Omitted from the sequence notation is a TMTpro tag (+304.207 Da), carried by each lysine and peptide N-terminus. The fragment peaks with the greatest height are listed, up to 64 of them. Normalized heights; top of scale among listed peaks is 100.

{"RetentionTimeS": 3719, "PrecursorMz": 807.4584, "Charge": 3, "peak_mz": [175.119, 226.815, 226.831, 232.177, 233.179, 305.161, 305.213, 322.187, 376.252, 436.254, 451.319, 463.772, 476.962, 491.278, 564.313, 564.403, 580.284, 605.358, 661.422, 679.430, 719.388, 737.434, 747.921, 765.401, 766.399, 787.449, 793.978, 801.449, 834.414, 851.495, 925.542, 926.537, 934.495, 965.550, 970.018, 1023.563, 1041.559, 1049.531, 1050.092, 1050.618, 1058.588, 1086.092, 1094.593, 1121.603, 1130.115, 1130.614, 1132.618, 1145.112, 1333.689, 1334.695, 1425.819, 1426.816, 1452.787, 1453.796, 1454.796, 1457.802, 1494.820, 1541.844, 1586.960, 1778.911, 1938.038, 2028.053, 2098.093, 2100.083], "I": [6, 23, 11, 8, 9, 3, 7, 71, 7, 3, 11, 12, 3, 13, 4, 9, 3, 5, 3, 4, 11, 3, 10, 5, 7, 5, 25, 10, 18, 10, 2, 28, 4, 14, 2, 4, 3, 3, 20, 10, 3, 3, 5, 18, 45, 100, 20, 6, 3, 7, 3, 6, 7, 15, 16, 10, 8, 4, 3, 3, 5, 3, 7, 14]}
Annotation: 175.119 [y1 +R], 322.187 [y2 +F], 926.537 [y5 +GKD], 463.772 [y5++], 1041.559 [y6 +D], 737.434 [y7++ +K], 1586.960 [y8 +I], 793.978 [y8++], 851.495 [y9++ +D], 965.550 [y11++ +LD], 376.252 [b1 +A], 491.278 [b2 +D], 719.388 [b4 +LD], 834.414 [b5 +D], 1494.820 [b8 +IKD], 747.921 [b8++], 1050.092 [b11++ +GKD], 305.161 [y2-NH3], 1023.563 [y6-H2O], 801.449 [precursor-H2O+++], 605.358 [int KDG], 661.422 [int DIK], 305.213 [whole tag]
Sequence: ADLDDIKDGKDFR
Estimated confidence: 0.99
Close rivals: none close
Modified residues: only the fixed ones | Calculated monoisotopic mass: 2419.3529 Da | Precursor error: +0.2 ppm | Bond coverage: 9 of 12 | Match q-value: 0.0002 | Residues the ladder does not order: L3-D4, G9-D11

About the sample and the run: Enzyme: trypsin. Instrument used: Orbitrap Fusion Lumos.